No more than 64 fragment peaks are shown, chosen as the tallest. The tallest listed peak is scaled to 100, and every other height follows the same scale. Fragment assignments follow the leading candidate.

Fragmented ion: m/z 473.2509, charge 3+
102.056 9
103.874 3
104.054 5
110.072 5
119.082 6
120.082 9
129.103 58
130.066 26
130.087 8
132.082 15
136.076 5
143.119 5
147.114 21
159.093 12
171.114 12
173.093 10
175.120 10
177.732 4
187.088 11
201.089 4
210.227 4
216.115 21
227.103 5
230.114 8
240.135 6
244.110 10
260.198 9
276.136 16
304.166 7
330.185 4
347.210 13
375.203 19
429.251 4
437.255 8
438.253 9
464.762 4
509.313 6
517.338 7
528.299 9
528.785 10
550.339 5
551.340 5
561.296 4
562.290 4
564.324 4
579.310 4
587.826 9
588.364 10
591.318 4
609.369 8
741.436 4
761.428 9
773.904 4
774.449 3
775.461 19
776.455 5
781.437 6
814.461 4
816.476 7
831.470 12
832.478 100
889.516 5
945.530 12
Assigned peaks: {"y1-H2O": 129.103, "y1": 147.114, "a2": 216.115, "y8": 945.530, "imm(W)": 159.093, "b2": 244.110, "y9-NH3^2": 528.785, "imm(E)": 102.056, "y10^2": 587.826, "y2": 260.198, "y9-H2O^2": 528.299, "y1-NH3": 130.087, "y4": 517.338, "y10-NH3^2": 579.310}
Assignment: GWTQEDLAEKLK 99%
Mods: none
Molecular formula: C63H100N16O21
Calculated monoisotopic mass: 1416.7249 Da
Share of listed intensity explained: 30%
Protein match: Transcriptional regulator, contains XRE-family HTH domain (SAMN02745219_03010, A0A1M6KZK6)
Location: 20-31
Observed mass: 1416.731 Da

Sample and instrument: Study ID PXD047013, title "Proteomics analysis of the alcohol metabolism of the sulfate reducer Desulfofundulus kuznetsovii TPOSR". The sample material stems from Desulfofundulus sp. TPOSR. Sample details: strain: TPOSR (DSM 110707); genome: GCF_011393055.1; material: cells; treatment: lactate (20 mM) as electron donor; time: mid-exponential phase. The peptides result from digestion with trypsin. Fragmentation was carried out by HCD, with Orbitrap Exploris 480 as the instrument.